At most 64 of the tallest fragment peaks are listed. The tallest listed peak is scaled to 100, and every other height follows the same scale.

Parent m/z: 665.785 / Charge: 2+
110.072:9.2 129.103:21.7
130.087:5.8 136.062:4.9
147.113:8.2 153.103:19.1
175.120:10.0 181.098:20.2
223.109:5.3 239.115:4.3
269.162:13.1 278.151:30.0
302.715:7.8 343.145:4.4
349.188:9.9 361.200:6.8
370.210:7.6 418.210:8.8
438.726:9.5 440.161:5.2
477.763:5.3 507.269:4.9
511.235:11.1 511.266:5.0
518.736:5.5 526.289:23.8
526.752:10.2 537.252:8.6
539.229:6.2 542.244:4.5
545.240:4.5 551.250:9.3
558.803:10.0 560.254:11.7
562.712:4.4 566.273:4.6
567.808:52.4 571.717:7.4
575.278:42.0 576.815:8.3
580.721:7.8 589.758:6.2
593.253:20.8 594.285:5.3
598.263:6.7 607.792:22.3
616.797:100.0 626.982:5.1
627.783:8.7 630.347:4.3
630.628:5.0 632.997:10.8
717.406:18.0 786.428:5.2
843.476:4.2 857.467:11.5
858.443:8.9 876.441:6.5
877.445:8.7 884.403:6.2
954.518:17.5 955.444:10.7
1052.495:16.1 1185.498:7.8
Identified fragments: y2 at 269.162; y3 at 370.210; y4 at 507.269; y6 at 717.406; y7 at 884.403; y8 at 955.444; y9 at 1052.495; y9++ at 526.752; y10++ at 575.278; y7-H3PO4 at 786.428; y8-H3PO4 at 857.467; y9-H3PO4 at 954.518; y9-H3PO4++ at 477.763; y10-H3PO4++ at 526.289; y10-H2O++ at 566.273; b2-H3PO4 at 181.098; b3-H3PO4 at 278.151; b4-H3PO4 at 349.188; b10-H3PO4++ at 551.250; parent-H3PO4++ at 616.797; internal HT at 239.115; imm(H) at 110.072
Potential peptides: {"T[+79.9663]PPAS[+79.9663]PLHTHI": "very high, 99%"}
Modifications: phosphorylation on T1 and phosphorylation on S5
Elemental formula: C53H85N15O21P2
Share of listed intensity explained: 49%
Cleavages seen: 8 of 10
Organism: Homo sapiens
Measured neutral mass: 1329.555 Da
Order not shown by the fragments: P6-L7, H10-I11

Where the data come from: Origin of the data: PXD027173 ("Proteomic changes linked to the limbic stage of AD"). Derived from Homo sapiens. Experimental condition: material: brain tissue, perirhinal cortex; clinical group: Alzheimer's disease (Braak stage III-IV); extract: Fe(III)-IMAC phosphopeptide enrichment. Protease used: trypsin. The instrument was Q Exactive HF, and the fragmentation method was HCD.